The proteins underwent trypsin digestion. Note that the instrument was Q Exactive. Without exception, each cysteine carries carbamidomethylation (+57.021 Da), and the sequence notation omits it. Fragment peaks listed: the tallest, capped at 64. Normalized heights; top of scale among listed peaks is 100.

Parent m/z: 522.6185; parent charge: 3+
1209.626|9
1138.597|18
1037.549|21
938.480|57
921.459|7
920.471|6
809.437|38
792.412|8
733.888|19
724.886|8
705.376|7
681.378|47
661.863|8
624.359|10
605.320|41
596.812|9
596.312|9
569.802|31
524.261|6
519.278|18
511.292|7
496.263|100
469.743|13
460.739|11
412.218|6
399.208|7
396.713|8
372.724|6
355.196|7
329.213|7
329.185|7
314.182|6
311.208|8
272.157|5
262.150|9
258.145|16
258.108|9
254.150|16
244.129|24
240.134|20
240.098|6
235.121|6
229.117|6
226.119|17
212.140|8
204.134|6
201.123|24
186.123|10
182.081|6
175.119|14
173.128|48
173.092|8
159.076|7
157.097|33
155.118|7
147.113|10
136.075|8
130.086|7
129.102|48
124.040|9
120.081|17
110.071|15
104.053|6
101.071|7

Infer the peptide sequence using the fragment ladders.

The precursor ion (m/z 522.6185, charge 3+) has a neutral mass of 1564.834 Da.

For the y series, read from the C-terminus and start from water plus a proton (19.018):
y1 175.119: +156.101 = R
y2 262.150: +87.031 = S
y3 399.208: +137.058 = H
y4 496.263: +97.055 = P
y5 624.359: +128.096 = K
y6 681.378: +57.019 = G
y7 809.437: +128.059 = Q
y8 938.480: +129.043 = E
y9 1037.549: +99.069 = V
y10 1138.597: +101.048 = T
y11 1209.626: +71.029 = A
Spacing between the final y ion and MH+: 356.21 = a gap, not read here

b ladder as read from the N-terminus, with a proton (1.007) as the base:
b 157.097: +156.090 = a gap that could be R, or G + V
b 244.129: +87.032 = S

From b 244.129, y 1209.626 and the neutral mass: 113.09 = L/I

Reading, N- to C-terminus: [gap 156.090]SLATVEQGKPHSR (unresolved stretches are given as masses). Each L may be isoleucine.

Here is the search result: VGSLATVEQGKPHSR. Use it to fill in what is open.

156.090: VG, 156.090 by calculation
Whole peptide: calculated 1564.832 Da, measured 1564.834.

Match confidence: very high, 99%
Fragment assignments: 101.071 is Imm-Q, 110.071 is Imm-H, 129.102 is a2, 157.097 is b2, 173.092 is internal AT, 173.128 is internal SL-CO, 175.119 is y1, 186.123 is internal GK, 201.123 is internal SL, 226.119 is b3-H2O, 229.117 is internal VE, 235.121 is internal PH, 240.098 is internal EQ-H2O, 240.134 is internal GSL-H2O, 244.129 is b3, 258.108 is internal EQ, 258.145 is internal GSL, 262.150 is y2, 314.182 is internal QGK, 396.713 is y7-NH3²⁺, 399.208 is y3, 460.739 is y8-H2O²⁺, 469.743 is y8²⁺, 496.263 is y4, 511.292 is b6-H2O, 519.278 is y9²⁺, 569.802 is y10²⁺, 596.312 is y11-H2O²⁺, 596.812 is y11-NH3²⁺, 605.320 is y11²⁺, 624.359 is y5, 661.863 is y12²⁺, 681.378 is y6, 705.376 is y13²⁺, 724.886 is y14-H2O²⁺, 733.888 is y14²⁺, 792.412 is y7-NH3, 809.437 is y7, 920.471 is y8-H2O, 921.459 is y8-NH3, 938.480 is y8, 1037.549 is y9, 1138.597 is y10, 1209.626 is y11